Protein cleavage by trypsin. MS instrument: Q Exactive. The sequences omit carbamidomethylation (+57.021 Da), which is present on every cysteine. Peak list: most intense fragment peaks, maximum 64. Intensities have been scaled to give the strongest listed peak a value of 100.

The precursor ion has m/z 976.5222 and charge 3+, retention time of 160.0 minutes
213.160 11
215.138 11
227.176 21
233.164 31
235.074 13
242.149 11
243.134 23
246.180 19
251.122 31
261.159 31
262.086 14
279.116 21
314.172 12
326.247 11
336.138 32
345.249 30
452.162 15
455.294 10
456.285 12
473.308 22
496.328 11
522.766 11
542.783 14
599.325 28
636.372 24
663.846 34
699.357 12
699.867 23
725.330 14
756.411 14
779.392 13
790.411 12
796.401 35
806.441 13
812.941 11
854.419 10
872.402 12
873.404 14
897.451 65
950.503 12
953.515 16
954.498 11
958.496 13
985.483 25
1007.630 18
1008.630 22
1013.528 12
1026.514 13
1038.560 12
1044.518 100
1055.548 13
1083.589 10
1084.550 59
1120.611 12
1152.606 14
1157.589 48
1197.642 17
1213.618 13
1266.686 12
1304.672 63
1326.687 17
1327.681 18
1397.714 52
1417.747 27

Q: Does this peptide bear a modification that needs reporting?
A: No reportable modification.

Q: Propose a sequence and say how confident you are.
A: MFGLEFFLVLEALLFLFTCYQVVK - very high, 99%

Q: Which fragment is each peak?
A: 213.160 -> int(LV) | 215.138 -> int(LE-CO) | 227.176 -> int(LL) | 233.164 -> int(FL-CO) | 243.134 -> int(LE) | 246.180 -> y2 | 251.122 -> a2 | 261.159 -> int(FL) | 262.086 -> int(TC) | 279.116 -> b2 | 314.172 -> int(LEA) | 336.138 -> b3 | 345.249 -> y3 | 452.162 -> int(CYQ) | 455.294 -> y4-H2O | 456.285 -> y4-NH3 | 473.308 -> y4 | 522.766 -> y8^2 | 636.372 -> y5 | 725.330 -> b6 | 796.401 -> y6 | 872.402 -> b7 | 897.451 -> y7 | 985.483 -> b8 | 1026.514 -> y8-H2O | 1044.518 -> y8 | 1084.550 -> b9 | 1157.589 -> y9 | 1197.642 -> b10 | 1304.672 -> y10 | 1326.687 -> b11 | 1327.681 -> b11+i | 1397.714 -> b12 | 1417.747 -> y11

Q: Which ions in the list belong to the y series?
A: y2, y3, y4, y5, y6, y7, y8, y9, y10 and y11.

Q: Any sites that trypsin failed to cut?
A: Zero missed sites.

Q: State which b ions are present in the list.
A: b2, b3, b6, b7, b8, b9, b10, b11 and b12.